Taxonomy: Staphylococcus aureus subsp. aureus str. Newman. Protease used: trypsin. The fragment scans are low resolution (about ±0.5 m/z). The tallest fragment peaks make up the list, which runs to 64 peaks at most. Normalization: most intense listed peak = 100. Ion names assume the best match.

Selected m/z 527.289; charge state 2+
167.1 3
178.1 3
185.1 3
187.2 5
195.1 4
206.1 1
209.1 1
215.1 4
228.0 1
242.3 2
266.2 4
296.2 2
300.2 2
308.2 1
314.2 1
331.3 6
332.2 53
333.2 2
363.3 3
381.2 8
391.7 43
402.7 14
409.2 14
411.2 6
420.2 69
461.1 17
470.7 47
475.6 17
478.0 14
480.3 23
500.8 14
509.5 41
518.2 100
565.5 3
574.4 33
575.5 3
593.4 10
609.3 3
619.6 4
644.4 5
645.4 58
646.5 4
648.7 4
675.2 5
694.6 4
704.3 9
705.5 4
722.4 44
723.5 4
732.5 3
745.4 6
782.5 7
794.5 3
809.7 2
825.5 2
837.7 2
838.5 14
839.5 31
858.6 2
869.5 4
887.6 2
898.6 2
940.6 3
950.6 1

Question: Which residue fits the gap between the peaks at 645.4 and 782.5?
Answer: The gap equals 137.1 and corresponds to histidine (H), which has a residue mass of 137.1.

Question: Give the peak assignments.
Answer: prec-H2O++ (518.2) | y7++ (420.2) | y5 (645.4) | y2 (332.2) | y8++ (470.7) | b7 (722.4) | y6++ (391.7) | y4 (574.4) | y7 (839.5) | b5 (480.3) | y3 (461.1) | b4 (409.2) | b6 (593.4) | b7-H2O (704.3) | a4 (381.2) | y6 (782.5) | a2 (187.2) | y5 isotope (646.5) | b7 isotope (723.5) | b7-H2O isotope (705.5) | b2 (215.1) | b8 (869.5) | y1-H2O (167.1) | y1 (185.1) | a6 (565.5) | y8 (940.6)

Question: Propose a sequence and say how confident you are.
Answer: LTGHAIEFR[Label:13C(6)15N(4)] - 0.99

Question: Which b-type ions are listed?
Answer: b2, b4, b5, b6, b7 and b8.

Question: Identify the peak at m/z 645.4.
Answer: It is y5 at m/z 645.4: the last 5 residues (AIEFR), charge 1+.

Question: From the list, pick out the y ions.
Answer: y1, y2, y3, y4, y5, y6, y7 and y8.